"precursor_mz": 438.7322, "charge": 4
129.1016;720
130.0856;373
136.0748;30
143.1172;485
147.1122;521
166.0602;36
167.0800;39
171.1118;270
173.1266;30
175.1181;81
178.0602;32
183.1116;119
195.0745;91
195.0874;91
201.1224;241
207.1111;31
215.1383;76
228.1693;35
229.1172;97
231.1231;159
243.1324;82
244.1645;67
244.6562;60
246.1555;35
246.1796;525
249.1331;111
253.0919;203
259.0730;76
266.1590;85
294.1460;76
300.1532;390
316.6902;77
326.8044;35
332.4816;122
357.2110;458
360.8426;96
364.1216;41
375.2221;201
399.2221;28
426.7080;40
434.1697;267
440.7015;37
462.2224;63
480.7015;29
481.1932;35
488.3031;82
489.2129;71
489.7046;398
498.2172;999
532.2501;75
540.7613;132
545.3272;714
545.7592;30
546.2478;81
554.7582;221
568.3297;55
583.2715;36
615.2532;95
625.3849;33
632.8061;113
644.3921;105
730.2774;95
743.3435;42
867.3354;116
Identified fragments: b8^2 at 498.2172; y1-H2O at 129.1016; y5 at 545.3272; y2 at 246.1796; y1 at 147.1122; int(GL-CO) at 143.1172; y3-H2O at 357.2110; b8-NH3^2 at 489.7046; int(GLE) at 300.1532; y1-NH3 at 130.0856; int(GL) at 171.1118; int(DL-CO) at 201.1224; b9^2 at 554.7582; int(HD) at 253.0919; y3 at 375.2221; b8^3 at 332.4816; b11^2 at 632.8061; b2-NH3 at 249.1331; y6 at 644.3921; int(DL) at 229.1172; b2 at 266.1590; y4 at 488.3031; int(LE) at 243.1324; b9-NH3^2 at 546.2478; int(LE-CO) at 215.1383; b8-H2O^2 at 489.2129; y4^2 at 244.6562; b6 at 743.3435; b7^2 at 440.7015; y2-H2O at 228.1693; b9-H2O^2 at 545.7592; int(VGLE) at 399.2221
Top hit: KHDSFQHDLVGLEVK (0.99)
Mods: none
Calculated monoisotopic mass: 1750.9002 Da
Precursor error: -0.3 ppm
Matched intensity: 78%
Cleavages seen: 10 of 14
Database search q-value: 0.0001
Protein: Spectrin beta chain (TRIADDRAFT_32414, B3SAT8)
Protein positions: 1825-1839
Observed mass: 1750.900 Da
Residues the ladder does not order: K1-H2, D3-Q6

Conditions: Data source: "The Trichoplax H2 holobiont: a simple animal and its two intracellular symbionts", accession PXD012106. The sample was taken from Trichoplax sp. H2. Sample conditions: material: whole animals. Enzyme used for proteolysis: trypsin. Fragmentation: HCD; instrument: Q Exactive.